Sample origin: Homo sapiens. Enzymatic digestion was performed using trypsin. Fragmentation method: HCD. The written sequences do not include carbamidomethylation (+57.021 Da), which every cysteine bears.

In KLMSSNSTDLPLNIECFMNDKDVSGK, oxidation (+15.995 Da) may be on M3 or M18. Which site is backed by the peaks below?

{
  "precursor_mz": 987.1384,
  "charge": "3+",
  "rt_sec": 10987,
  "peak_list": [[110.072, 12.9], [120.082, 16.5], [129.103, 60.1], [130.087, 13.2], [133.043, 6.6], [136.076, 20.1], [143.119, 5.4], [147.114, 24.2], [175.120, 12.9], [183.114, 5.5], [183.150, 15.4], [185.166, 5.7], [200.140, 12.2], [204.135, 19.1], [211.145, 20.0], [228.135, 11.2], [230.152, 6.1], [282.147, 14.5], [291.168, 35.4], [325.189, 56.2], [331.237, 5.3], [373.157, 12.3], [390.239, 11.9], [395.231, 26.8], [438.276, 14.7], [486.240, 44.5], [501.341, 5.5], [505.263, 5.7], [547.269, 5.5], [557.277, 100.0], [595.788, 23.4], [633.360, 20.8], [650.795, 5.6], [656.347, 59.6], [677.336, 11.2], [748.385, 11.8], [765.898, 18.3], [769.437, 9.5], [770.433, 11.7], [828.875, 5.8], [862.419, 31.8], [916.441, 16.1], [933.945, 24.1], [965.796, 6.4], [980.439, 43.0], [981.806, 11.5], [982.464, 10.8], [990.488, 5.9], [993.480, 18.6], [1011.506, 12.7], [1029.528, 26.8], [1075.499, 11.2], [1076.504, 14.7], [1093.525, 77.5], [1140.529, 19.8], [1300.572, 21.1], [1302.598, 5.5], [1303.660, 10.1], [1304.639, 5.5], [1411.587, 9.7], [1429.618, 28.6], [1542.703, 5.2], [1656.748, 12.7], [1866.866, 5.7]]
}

M3 fits b_9 at 980.439, b_10 at 1093.525 and y_12 at 1429.618; the alternative, M18, fails to. site: M3 | peptide: KLM[+15.9949]SSNSTDLPLNIECFMNDKDVSGK.

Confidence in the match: near certain
Labelled peaks: 120.082: imm. F, 129.103: y_1-H2O, 130.087: y_1-NH3, 133.043: imm. C(cam), 147.114: y_1, 183.150: LP-CO internal, 200.140: LN-CO internal, 204.135: y_2, 211.145: LP internal, 228.135: LN internal, 282.147: b_5 2+, 291.168: y_3, 325.189: PLN internal, 390.239: y_4, 438.276: LPLN internal, 505.263: y_5, 547.269: b_10 2+, 595.788: b_11 2+, 633.360: y_6, 650.795: y_11 2+, 677.336: b_6, 748.385: y_7, 765.898: b_14 2+, 828.875: y_14 2+, 916.441: b_9-CH4SO, 933.945: y_16 2+, 980.439: b_9, 990.488: y_17 2+, 993.480: y_9, 1029.528: b_10-CH4SO, 1076.504: b_10-NH3, 1093.525: b_10, 1140.529: y_10, 1300.572: y_11, 1303.660: b_12, 1429.618: y_12, 1542.703: y_13, 1656.748: y_14, 1866.866: y_16